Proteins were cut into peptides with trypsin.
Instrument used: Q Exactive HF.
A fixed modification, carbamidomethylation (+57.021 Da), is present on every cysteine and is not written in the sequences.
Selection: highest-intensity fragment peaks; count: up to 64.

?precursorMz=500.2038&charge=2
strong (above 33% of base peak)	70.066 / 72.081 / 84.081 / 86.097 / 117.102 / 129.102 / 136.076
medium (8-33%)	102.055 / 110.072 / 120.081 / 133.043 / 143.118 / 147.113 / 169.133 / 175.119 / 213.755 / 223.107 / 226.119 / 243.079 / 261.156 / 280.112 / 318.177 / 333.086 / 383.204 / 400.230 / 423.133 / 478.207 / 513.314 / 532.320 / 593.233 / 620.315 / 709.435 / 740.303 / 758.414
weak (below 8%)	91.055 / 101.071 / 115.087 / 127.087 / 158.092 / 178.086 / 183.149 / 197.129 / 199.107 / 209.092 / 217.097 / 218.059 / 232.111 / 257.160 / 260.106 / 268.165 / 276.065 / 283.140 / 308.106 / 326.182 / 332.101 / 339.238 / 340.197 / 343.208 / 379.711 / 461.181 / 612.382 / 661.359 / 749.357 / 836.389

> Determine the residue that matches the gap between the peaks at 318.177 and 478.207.
For a gap of 160.030, the match is cysteine (C) with carbamidomethylation, with residue mass 160.031.

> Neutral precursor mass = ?
The value is 998.393 Da, the product of (m/z − 1.00728) and 2.

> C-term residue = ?
It is lysine (K).

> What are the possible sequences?
VCFDCGNK (near certain, 99%)

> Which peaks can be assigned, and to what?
{"y1": 147.113, "y2": 261.156, "y3": 318.177, "y4": 478.207, "y5": 593.233, "y6": 740.303, "b2": 260.106, "y1-H2O": 129.102, "y4-NH3": 461.181, "a2": 232.111, "internal-CGN": 332.101, "internal-DCG": 333.086, "internal-CFD": 423.133, "Imm-V": 72.081, "Imm-K-NH3": 84.081, "Imm-F": 120.081, "Imm-C(cam)": 133.043}

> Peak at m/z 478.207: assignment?
Ion y4 is the peak at m/z 478.207: the last 4 residues (CGNK), charge 1+.

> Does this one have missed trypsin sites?
Missed sites: 0.

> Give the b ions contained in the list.
b2.

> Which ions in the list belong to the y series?
y1, y2, y3, y4, y5 and y6.